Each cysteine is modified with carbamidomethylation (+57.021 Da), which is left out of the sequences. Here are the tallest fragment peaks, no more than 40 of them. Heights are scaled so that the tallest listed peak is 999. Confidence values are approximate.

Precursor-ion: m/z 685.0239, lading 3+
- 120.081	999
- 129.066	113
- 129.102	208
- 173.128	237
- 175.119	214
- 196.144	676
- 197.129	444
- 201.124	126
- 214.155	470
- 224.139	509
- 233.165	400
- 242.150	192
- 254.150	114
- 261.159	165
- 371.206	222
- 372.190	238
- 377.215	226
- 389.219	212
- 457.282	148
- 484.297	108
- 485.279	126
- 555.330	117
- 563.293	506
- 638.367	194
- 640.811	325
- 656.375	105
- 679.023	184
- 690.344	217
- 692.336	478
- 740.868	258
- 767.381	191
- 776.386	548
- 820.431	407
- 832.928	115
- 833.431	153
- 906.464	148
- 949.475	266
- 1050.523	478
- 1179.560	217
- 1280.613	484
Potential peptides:
* QLFIATVTETEKQ(+0.98)WTTR (0.99)
Modified residues: deamidation on Q13
Chemical formula: C92H145N23O30
Precursor mass error: -1.4 ppm
Bond coverage: 14 of 16
Protein match: Zinc-regulated GTPase metalloprotein activator 1A (ZNG1A, Q9BRT8)
Position in protein: 371-387
Taxon: Homo sapiens
Measured neutral mass: 2052.050 Da
Explained peaks:
- 175.12: y1
- 377.22: y3
- 563.29: y4
- 692.34: y5
- 820.43: y6
- 949.48: y7
- 1050.52: y8
- 1179.56: y9
- 1280.61: y10
- 640.81: y10++
- 690.34: y11++
- 740.87: y12++
- 776.39: y13++
- 832.93: y14++
- 906.46: y15++
- 242.15: b2
- 389.22: b3
- 767.38: y13-H2O++
- 224.14: b2-H2O
- 371.21: b3-H2O
- 372.19: b3-NH3
- 484.30: b4-H2O
- 485.28: b4-NH3
- 555.33: b5-H2O
- 656.38: b6-H2O
- 214.16: a2
- 679.02: prec-H2O+++
- 173.13: TV-CO internal
- 201.12: TV internal
- 233.17: LF-CO internal
- 261.16: LF internal
- 120.08: immonium F
- 833.43: y14++ iso1

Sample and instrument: The sample analysed here came from Homo sapiens. Protease used: trypsin. Fragmentation used: HCD.